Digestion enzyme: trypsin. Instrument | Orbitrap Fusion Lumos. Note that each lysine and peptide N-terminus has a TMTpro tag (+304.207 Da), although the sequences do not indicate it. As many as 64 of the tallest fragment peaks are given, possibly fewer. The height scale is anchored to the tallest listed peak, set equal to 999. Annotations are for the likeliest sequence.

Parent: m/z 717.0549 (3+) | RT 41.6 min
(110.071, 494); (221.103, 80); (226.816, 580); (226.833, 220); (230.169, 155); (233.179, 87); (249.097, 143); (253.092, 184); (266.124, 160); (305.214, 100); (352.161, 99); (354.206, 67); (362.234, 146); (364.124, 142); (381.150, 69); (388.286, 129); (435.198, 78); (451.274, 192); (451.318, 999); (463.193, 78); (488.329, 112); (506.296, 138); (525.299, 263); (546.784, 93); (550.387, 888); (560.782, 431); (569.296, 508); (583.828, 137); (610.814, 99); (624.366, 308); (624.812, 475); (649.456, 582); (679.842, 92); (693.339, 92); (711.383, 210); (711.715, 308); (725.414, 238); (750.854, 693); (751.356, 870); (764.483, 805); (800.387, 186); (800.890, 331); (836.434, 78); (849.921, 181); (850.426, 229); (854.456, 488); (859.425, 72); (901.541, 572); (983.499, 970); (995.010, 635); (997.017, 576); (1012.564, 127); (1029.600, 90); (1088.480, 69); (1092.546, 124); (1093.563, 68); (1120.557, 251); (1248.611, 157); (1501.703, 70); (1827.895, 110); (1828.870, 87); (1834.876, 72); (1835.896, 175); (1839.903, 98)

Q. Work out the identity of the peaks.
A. y1 451.318, y2 550.387, y3 649.456, y4 764.483, y5 901.541, y5^2 451.274, y6 1029.600, y7^2 583.828, b1 362.234, b2 525.299, b3 624.366, b4 725.414, b5 854.456, b6 983.499, b7 1120.557, b7^2 560.782, b8 1248.611, b8^2 624.812, b9^2 693.339, b10^2 750.854, b11^2 800.387, b12^2 849.921, y6-NH3 1012.564, y6-H2O^2 506.296, prec-NH3^3 711.383, int. HD 253.092, int. HQ 266.124, int. HDV 352.161, int. QHD 381.150, Imm-H 110.071, whole tag 305.214, prec-NH3^3 13C 711.715, b10^2 13C 751.356, b11^2 13C 800.890, b12^2 13C 850.426

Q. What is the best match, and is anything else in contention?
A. GYVTEEHQHDVVK
P(correct): 0.99